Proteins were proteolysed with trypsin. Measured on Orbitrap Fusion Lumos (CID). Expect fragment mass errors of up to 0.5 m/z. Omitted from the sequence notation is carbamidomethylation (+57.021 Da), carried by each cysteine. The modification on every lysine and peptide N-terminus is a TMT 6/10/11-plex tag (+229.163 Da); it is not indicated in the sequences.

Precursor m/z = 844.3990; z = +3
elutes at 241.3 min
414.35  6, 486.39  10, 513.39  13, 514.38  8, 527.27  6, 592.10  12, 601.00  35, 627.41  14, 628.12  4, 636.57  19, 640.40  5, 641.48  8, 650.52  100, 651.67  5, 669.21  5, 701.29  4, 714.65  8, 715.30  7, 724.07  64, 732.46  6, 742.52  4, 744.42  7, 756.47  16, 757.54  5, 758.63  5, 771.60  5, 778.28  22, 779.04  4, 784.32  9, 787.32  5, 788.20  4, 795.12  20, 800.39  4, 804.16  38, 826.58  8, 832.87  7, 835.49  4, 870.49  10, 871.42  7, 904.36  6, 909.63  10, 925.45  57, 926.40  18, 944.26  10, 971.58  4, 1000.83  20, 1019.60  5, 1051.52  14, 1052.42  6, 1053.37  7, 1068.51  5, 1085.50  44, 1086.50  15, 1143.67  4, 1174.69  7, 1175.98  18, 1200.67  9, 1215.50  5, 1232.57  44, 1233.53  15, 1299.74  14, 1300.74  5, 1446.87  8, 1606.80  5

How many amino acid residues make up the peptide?
Peptide length = 22 residues.

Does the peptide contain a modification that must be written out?
No reportable modification.

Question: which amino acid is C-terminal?
Residue: tyrosine (Y).

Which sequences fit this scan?
ALVGWNTGDGVFCPGGSISNMY
Match confidence: 99%

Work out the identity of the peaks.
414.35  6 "b2", 486.39  10 "b7^2", 513.39  13 "b3", 514.38  8 "n/a", 527.27  6 "n/a", 592.10  12 "n/a", 601.00  35 "b10^2", 627.41  14 "y5", 628.12  4 "n/a", 636.57  19 "n/a", 640.40  5 "n/a", 641.48  8 "b11-18^2", 650.52  100 "b11^2", 651.67  5 "n/a", 669.21  5 "n/a", 701.29  4 "n/a", 714.65  8 "n/a", 715.30  7 "n/a", 724.07  64 "b12^2", 732.46  6 "n/a", 742.52  4 "n/a", 744.42  7 "n/a", 756.47  16 "b5", 757.54  5 "b5+i", 758.63  5 "n/a", 771.60  5 "n/a", 778.28  22 "n/a", 779.04  4 "n/a", 784.32  9 "n/a", 787.32  5 "n/a", 788.20  4 "n/a", 795.12  20 "b13-18^2", 800.39  4 "n/a", 804.16  38 "b13^2", 826.58  8 "n/a", 832.87  7 "n/a", 835.49  4 "n/a", 870.49  10 "b6", 871.42  7 "b6+i", 904.36  6 "n/a", 909.63  10 "b16^2", 925.45  57 "y9", 926.40  18 "y9+i", 944.26  10 "b17-18^2", 971.58  4 "b7", 1000.83  20 "n/a", 1019.60  5 "n/a", 1051.52  14 "n/a", 1052.42  6 "n/a", 1053.37  7 "n/a", 1068.51  5 "y10-17", 1085.50  44 "y10", 1086.50  15 "y10+i", 1143.67  4 "b9", 1174.69  7 "n/a", 1175.98  18 "b21^2", 1200.67  9 "b10", 1215.50  5 "y11-17", 1232.57  44 "y11", 1233.53  15 "y11+i", 1299.74  14 "b11", 1300.74  5 "b11+i", 1446.87  8 "b12", 1606.80  5 "b13"

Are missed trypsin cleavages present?
No site was missed.

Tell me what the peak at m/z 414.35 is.
The signal at m/z 414.35 is annotated b2: the first 2 residues (AL), charge 1+.